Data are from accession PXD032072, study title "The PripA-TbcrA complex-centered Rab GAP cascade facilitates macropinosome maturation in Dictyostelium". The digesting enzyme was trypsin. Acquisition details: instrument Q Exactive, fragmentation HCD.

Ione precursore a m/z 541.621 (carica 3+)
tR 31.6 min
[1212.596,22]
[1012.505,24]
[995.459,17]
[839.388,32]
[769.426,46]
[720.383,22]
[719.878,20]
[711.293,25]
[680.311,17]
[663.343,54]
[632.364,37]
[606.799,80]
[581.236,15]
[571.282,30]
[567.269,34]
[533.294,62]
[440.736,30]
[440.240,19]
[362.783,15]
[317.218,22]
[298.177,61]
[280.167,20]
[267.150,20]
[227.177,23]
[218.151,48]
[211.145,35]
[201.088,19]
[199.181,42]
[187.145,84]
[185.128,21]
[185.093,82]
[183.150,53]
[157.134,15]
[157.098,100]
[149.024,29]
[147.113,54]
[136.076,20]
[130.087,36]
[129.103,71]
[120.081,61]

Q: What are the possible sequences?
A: SPLLAEDQHVSEVAK (prob. 0.99)

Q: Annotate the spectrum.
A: 129.103: y1-H2O; 130.087: y1-NH3; 147.113: y1; 157.098: a2; 157.134: int. LA-CO; 183.150: int. PL-CO; 185.093: b2; 185.128: int. LA; 199.181: int. LL-CO; 201.088: int. AE; 211.145: int. PL; 218.151: y2; 227.177: int. LL; 267.150: y5(2+); 280.167: b3-H2O; 298.177: b3; 317.218: y3; 440.240: y8-H2O(2+); 440.736: y8-NH3(2+); 533.294: y5; 571.282: y10(2+); 606.799: y11(2+); 632.364: y6; 663.343: y12(2+); 719.878: y13(2+); 720.383: y13(2+)+i; 769.426: y7; 1012.505: y9; 1212.596: y11

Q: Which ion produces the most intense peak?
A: The ion a2 accounts for m/z 157.098: the first 2 residues (SP), charge 1+, minus CO.

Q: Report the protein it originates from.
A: Vacuolar proton translocating ATPase 100 kDa subunit (vatM, Q54E04), residues 163 to 177.

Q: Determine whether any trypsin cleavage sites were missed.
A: No.